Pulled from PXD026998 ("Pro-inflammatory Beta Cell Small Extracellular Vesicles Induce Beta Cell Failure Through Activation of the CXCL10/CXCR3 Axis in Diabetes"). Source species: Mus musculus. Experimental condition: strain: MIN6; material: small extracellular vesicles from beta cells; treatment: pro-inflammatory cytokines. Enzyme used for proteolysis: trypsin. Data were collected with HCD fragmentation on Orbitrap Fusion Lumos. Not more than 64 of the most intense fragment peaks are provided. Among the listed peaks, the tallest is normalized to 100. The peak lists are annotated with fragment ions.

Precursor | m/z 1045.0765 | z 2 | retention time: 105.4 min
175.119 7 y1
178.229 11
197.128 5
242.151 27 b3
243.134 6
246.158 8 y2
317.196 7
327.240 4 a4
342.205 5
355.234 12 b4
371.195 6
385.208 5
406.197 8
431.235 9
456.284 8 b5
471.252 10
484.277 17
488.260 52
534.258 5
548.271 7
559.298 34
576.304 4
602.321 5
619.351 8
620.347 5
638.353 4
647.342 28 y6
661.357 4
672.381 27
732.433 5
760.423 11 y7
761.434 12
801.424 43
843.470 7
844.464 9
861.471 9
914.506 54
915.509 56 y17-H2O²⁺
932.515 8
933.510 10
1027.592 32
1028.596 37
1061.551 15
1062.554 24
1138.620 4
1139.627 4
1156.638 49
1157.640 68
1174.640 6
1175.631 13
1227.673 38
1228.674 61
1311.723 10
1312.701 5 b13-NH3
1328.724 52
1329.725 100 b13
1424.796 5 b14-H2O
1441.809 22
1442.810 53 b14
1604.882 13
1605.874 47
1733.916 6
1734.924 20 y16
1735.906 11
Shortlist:
1. VAALTFEANVLAELEKSGAR | 80%
2. none of these | 20%